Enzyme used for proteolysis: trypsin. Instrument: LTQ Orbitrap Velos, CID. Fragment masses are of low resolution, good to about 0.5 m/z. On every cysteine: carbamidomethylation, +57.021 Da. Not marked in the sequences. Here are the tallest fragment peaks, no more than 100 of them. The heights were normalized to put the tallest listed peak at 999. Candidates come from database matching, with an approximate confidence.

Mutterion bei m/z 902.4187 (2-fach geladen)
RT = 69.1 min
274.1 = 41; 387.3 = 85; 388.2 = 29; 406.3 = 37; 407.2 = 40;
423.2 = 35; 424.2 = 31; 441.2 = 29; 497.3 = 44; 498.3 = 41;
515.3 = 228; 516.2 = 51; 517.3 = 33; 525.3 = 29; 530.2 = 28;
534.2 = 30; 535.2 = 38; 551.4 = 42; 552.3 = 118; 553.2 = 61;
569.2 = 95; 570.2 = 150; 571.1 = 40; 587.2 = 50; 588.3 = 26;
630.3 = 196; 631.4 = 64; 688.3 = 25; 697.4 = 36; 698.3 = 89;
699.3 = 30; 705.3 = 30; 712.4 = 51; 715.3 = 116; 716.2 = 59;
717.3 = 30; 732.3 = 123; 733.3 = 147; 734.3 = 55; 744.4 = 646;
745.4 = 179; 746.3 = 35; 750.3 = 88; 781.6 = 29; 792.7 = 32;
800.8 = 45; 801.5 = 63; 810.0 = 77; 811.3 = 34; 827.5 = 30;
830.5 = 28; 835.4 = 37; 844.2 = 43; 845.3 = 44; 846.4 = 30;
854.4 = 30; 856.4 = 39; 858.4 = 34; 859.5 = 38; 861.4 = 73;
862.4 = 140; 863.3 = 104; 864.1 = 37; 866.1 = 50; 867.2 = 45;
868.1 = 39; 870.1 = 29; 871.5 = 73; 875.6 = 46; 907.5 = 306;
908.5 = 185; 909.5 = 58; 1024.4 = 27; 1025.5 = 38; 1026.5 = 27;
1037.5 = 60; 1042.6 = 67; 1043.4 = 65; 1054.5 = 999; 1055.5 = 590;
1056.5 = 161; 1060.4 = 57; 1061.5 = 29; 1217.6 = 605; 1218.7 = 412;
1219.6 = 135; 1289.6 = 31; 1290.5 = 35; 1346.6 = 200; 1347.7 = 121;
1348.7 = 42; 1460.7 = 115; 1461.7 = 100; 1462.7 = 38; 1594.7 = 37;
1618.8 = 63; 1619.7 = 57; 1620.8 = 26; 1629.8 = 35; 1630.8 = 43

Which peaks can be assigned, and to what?
y2 = 274.1, y3 = 387.3, y3 isotope = 388.2, b5-NH3 = 441.2, y4-H2O = 497.3, y4 = 515.3, y4 isotope = 516.2, b6-H2O = 569.2, b6-NH3 = 570.2, b6-NH3 isotope = 571.1, b6 = 587.2, y5 = 630.3, y5 isotope = 631.4, b7-H2O = 732.3, b7-NH3 = 733.3, b7-NH3 isotope = 734.3, y6 = 744.4, y6 isotope = 745.4, b7 = 750.3, y7 = 907.5, y7 isotope = 908.5, y8-NH3 = 1037.5, y8 = 1054.5, y8 isotope = 1055.5, b9 = 1060.4, b9 isotope = 1061.5, y9 = 1217.6, y9 isotope = 1218.7, b11 = 1289.6, y10 = 1346.6, y10 isotope = 1347.7, y11 = 1460.7, y11 isotope = 1461.7, y13 = 1618.8, y13 isotope = 1619.7, b14 = 1629.8, b14 isotope = 1630.8

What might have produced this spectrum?
1. GQGTNEYFYNDQLVR (0.99)

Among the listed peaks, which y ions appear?
y2, y3, y4, y5, y6, y7, y8, y9, y10, y11 and y13.

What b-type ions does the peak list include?
b6, b7, b9, b11 and b14.

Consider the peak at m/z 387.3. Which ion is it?
The ion at m/z 387.3 is y3, corresponding to the last 3 residues (LVR), charge 1+.

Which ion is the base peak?
That peak, m/z 1054.5, is y8: the last 8 residues (FYNDQLVR), charge 1+.